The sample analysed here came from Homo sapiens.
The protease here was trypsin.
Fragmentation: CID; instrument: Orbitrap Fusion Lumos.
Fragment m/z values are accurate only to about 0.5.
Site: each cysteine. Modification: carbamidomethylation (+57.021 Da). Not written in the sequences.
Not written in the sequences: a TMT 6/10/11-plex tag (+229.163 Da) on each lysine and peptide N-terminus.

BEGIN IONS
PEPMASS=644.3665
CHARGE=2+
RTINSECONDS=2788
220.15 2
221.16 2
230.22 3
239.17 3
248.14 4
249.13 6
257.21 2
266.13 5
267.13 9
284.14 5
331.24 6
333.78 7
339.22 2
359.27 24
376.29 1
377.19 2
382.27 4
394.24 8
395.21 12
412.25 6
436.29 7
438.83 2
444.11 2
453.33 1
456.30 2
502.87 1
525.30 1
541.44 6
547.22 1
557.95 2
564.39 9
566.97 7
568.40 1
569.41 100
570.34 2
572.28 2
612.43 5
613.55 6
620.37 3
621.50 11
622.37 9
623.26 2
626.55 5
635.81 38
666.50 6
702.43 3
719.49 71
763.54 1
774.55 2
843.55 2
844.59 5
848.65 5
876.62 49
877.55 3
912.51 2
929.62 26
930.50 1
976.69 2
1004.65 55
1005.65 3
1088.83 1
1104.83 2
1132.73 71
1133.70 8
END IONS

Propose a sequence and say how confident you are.
EPLPPIQQH [99%]

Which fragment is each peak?
| m/z | ion |
|---|---|
| 284.14 | y2 +QH |
| 412.25 | y3 +Q |
| 622.37 | y5 +PI |
| 719.49 | y6 +P |
| 929.62 | y8 +PL |
| 359.27 | b1 +E |
| 456.30 | b2 +P |
| 569.41 | b3 +L |
| 666.50 | b4 +P |
| 763.54 | b5 +P |
| 876.62 | b6 +I |
| 1004.65 | b7 +Q |
| 1132.73 | b8 +Q |
| 266.13 | y2-H2O |
| 267.13 | y2-NH3 |
| 394.24 | y3-H2O |
| 395.21 | y3-NH3 |
| 702.43 | y6-NH3 |
| 331.24 | a1 |
| 541.44 | a3 |
| 848.65 | a6 |
| 976.69 | a7 |
| 635.81 | precursor-H2O²⁺ |
| 570.34 | b3 M+1 |
| 623.26 | y5 M+1 |
| 877.55 | b6 M+1 |
| 930.50 | y8 M+1 |
| 1005.65 | b7 M+1 |
| 1133.70 | b8 M+1 |

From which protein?
X-ray repair cross-complementing protein 5 (XRCC5, P13010), residues 503 to 511.

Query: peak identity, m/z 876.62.
It is b6 at m/z 876.62: the first 6 residues (EPLPPI), charge 1+.

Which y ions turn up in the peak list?
y2, y3, y5, y6 and y8.